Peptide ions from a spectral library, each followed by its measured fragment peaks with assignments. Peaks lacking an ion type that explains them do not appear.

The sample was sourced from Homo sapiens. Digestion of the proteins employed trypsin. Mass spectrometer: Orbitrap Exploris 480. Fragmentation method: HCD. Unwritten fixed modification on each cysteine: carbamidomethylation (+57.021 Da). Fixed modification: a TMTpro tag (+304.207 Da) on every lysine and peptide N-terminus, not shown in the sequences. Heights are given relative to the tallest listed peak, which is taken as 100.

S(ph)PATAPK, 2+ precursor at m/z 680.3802
305.2144 ... 10% = tag ion; 451.3198 ... 11% = y1; 472.2124 ... 2% = b1; 542.3257 ... 7% = b3-H3PO4; 548.3724 ... 100% = y2;
619.4097 ... 21% = y3; 631.3912 ... 57% = parent-H3PO4^2+; 640.3025 ... 2% = b3; 643.3734 ... 11% = b4-H3PO4; 702.4492 ... 2% = y4-H2O;
714.4105 ... 22% = b5-H3PO4; 720.4576 ... 13% = y4; 723.3400 ... 5% = b4-H2O; 791.4932 ... 4% = y5; 794.3752 ... 3% = b5-H2O;
870.5377 ... 5% = y6-H2O; 888.5469 ... 26% = y6
Probability correct: 0.99

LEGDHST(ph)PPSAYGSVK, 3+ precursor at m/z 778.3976
110.0713 ... 54% = Imm-H; 136.0760 ... 13% = Imm-Y; 282.1452 ... 8% = internal PPS; 305.2145 ... 27% = tag ion; 353.1825 ... 9% = internal PPSA;
390.3037 ... 7% = a1; 418.2983 ... 18% = b1; 428.7277 ... 38% = b5^2+; 451.3198 ... 66% = y1; 463.2379 ... 8% = b6-H2O^2+;
472.2457 ... 11% = b6^2+; 513.7626 ... 25% = b7-H3PO4^2+; 516.2450 ... 6% = internal PPSAY; 547.3429 ... 14% = b2; 550.3890 ... 25% = y2;
556.8176 ... 10% = y8^2+; 596.3375 ... 9% = y9-H2O^2+; 605.3436 ... 72% = y9^2+; 637.4181 ... 19% = y3; 694.4418 ... 54% = y4;
719.3890 ... 100% = b4; 828.4496 ... 16% = a5; 856.4480 ... 38% = b5; 857.5109 ... 43% = y5; 925.4755 ... 7% = b6-H2O;
928.5441 ... 18% = y6; 943.4816 ... 15% = b6; 1015.5765 ... 15% = y7; 1026.5175 ... 52% = b7-H3PO4; 1112.6252 ... 36% = y8;
1209.6781 ... 25% = y9
Probability correct: 0.95